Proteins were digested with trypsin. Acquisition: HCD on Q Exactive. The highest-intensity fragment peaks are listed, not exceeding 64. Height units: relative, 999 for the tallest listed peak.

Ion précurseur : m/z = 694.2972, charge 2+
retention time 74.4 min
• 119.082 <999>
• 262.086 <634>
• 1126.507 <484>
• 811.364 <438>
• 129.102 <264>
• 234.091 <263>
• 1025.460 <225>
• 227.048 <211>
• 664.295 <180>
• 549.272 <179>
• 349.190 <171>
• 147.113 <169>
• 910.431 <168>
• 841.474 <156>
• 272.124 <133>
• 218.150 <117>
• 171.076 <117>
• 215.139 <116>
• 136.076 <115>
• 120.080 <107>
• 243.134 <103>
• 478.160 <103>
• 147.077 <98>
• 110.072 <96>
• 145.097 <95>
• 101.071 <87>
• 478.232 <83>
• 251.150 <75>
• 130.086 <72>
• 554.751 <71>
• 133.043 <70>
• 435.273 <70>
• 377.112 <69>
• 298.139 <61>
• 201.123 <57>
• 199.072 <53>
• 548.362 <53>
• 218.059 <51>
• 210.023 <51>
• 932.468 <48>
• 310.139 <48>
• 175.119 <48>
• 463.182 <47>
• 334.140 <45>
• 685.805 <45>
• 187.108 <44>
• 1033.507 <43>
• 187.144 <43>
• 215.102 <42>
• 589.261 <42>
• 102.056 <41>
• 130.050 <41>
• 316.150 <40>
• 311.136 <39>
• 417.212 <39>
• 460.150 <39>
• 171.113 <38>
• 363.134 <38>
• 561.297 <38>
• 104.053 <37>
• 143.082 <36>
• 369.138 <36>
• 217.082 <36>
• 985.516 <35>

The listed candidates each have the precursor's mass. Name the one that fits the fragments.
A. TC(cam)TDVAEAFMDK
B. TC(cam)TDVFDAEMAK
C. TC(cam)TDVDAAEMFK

Candidate B, TC(cam)TDVFDAEMAK. b and y ions matched in the spectrum: 8 for A, 13 for B and 8 for C.

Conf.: 0.99
Fragment ions:
147.113	y1
218.150	y2
349.190	y3
478.232	y4
549.272	y5
664.295	y6
811.364	y7
910.431	y8
1025.460	y9
1126.507	y10
262.086	b2
363.134	b3
478.160	b4
129.102	y1-H2O
130.086	y1-NH3
201.123	y2-NH3
554.751	y10-H2O^2
460.150	b4-H2O
234.091	a2
187.108	int. DV-CO
199.072	int. TD-H2O
215.102	int. DV
217.082	int. TD
298.139	int. TDV-H2O
316.150	int. TDV
334.140	int. FDA
377.112	int. C(cam)TD
463.182	int. FDAE
102.056	imm E
104.053	imm M
120.080	imm F
133.043	imm C(cam)